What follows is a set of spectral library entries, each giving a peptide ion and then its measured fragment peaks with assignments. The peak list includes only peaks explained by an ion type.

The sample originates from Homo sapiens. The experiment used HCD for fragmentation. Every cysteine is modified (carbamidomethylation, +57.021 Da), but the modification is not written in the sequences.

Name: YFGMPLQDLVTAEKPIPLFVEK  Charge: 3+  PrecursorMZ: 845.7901
-----
101.072=45 "imm Q"
104.053=74 "imm M"
120.081=415 "imm F"
129.103=229 "y1-H2O"
130.086=42 "y1-NH3"
136.076=558 "imm Y"
147.113=119 "y1"
173.129=32 "int. VT-CO"
183.149=107 "int. PL-CO"
201.124=85 "int. VT"
211.144=99 "int. PL"
213.160=30 "int. LV"
229.119=115 "int. DL"
244.093=34 "int. QD"
258.145=71 "y2-H2O"
276.156=70 "y2"
283.144=571 "a2"
311.139=285 "b2"
336.137=28 "int. FGM"
339.203=148 "int. PLQ"
357.177=41 "int. LQD"
358.214=41 "int. PLF"
368.161=999 "b3"
375.224=88 "y3"
454.230=148 "int. PLQD"
522.293=73 "y4"
567.314=126 "int. PLQDL"
586.326=69 "int. PLFVE"
666.383=97 "int. PLQDLV"
732.429=256 "y6"
792.468=30 "y14^2"
849.985=33 "y15^2"
914.016=65 "y16^2"
914.517=94 "y16^2 iso1"
942.567=227 "y8"
970.559=47 "y17^2"
1010.580=43 "y18-NH3^2"
1019.086=556 "y18^2"
1070.663=70 "y9"
1084.602=37 "y19^2"
1113.115=120 "y20^2"
1199.708=63 "y10"
1270.740=68 "y11"
1371.789=184 "y12"
1470.854=86 "y13"
1583.936=31 "y14"
-----
Estimated confidence: 99%

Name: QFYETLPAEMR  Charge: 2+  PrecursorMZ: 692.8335
-----
120.081=122 "imm F"
136.076=433 "imm Y"
175.119=88 "y1"
248.139=299 "a2"
258.123=174 "b2-H2O"
276.134=149 "b2"
302.151=36 "y5^2"
306.159=209 "y2"
421.187=44 "b3-H2O"
422.168=166 "b3-NH3"
435.204=36 "y3"
439.196=158 "b3"
550.228=22 "b4-H2O"
586.267=29 "y5-NH3"
603.291=999 "y5"
652.267=101 "b5-NH3"
683.825=450 "precursor-H2O^2"
716.375=255 "y6"
764.366=32 "b6-H2O"
817.424=450 "y7"
928.455=68 "y8-H2O"
946.460=329 "y8"
1109.528=543 "y9"
-----
Estimated confidence: 99%